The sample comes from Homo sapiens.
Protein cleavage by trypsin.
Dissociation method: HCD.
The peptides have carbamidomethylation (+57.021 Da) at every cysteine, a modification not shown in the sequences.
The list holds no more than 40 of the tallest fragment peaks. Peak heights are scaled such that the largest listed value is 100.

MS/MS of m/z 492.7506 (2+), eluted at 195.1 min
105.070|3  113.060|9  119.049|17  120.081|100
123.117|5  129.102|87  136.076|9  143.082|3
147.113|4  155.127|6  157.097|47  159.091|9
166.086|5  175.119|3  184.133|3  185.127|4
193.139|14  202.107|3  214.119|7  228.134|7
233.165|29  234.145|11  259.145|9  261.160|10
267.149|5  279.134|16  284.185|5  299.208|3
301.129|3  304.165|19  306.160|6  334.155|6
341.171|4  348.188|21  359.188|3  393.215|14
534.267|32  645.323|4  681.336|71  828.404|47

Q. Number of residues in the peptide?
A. Number of residues: 7.

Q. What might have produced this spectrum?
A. [Carbamyl]-LFFWNSK
ID confidence: 99%

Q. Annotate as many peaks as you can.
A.
147.113: y1+
234.145: y2+
348.188: y3+
534.267: y4+
681.336: y5+
341.171: y5++
828.404: y6+
157.097: b1+
304.165: b2+
129.102: a1+
301.129: internal WN
306.160: internal FW-CO
334.155: internal FW
120.081: imm. F
159.091: imm. W